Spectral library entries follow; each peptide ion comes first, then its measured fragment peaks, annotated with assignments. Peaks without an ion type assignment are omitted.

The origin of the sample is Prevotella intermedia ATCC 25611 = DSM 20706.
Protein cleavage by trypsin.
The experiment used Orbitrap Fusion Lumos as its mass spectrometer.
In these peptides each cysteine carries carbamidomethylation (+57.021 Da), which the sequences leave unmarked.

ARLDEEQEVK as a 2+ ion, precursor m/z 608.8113
86.0960   18 [immonium L/I]; 101.0706   32 [immonium Q]
102.0544   107 [immonium E]; 129.1017   310 [y1-H2O]
130.0859   164 [y1-NH3]; 147.1124   337 [y1]
211.1182   81 [b2-NH3]; 228.1445   63 [b2]
246.1807   289 [y2]; 375.2227   44 [y3]
421.7050   70 [b7²⁺]; 456.2554   120 [b4]
585.2983   101 [b5]; 600.3018   66 [p-NH3²⁺]
632.3246   65 [y5]; 714.3401   252 [b6]
761.3637   65 [y6]; 842.3975   384 [b7]
943.4465   170 [a8]; 971.4405   1000 [b8]
989.4733   74 [y8]; 1042.5133   145 [a9]
1070.5098   288 [b9]
Estimated confidence: confident, 99%

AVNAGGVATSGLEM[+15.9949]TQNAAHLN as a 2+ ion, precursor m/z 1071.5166
143.1179   193 [a2]; 158.0923   242 [NA-CO internal]
171.1124   244 [b2]; 186.0870   287 [NA internal]
285.1558   831 [b3]; 356.1923   593 [b4]
383.2040   336 [y3]; 453.2088   1000 [b6-NH3]
470.2351   443 [b6]; 525.2823   259 [y5]
552.2776   681 [b7-NH3]; 569.3045   422 [b7]
639.3217   370 [y6]; 868.4255   273 [y8]
1144.5076   346 [y10]; 1401.6470   387 [y13]
1402.6471   418 [y13 M+1]; 1438.6925   375 [y14-CH4SO]
1509.7280   720 [y15-CH4SO]; 1573.7271   610 [y15]
Estimated confidence: confident, 99%

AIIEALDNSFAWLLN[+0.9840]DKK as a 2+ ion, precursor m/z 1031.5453
129.1021   413 [y1-H2O]; 147.1127   132 [y1]
157.1335   602 [a2]; 185.1284   846 [b2]
201.0866   121 [EA internal]; 215.1385   117 [IE-CO internal]
243.1342   424 [IE internal]; 244.1282   82 [DK internal]
258.1233   106 [AW internal]; 275.2080   511 [y2]
298.2129   480 [b3]; 314.1715   573 [IEA internal]
343.1612   117 [LDN internal]; 390.2352   487 [y3]
414.1981   124 [ALDN internal]; 427.2556   357 [b4]
470.2976   142 [a5]; 472.2373   80 [LN[+0.9840]DK internal]
487.2502   110 [y4-H2O]; 498.2931   418 [b5]
505.2622   1000 [y4]; 518.2803   88 [FAWL internal]
618.3459   573 [y5]; 713.4182   97 [y6-H2O]
731.4310   396 [y6]; 917.5096   408 [y7]
988.5467   378 [y8]; 1135.6154   188 [y9]
1222.6469   197 [y10]; 1336.6891   320 [y11]
1451.7206   317 [y12]; 1452.7196   362 [y12 M+1]
1564.7990   288 [y13]; 1635.8424   263 [y14]
1764.8955   151 [y15]
Estimated confidence: confident, 99%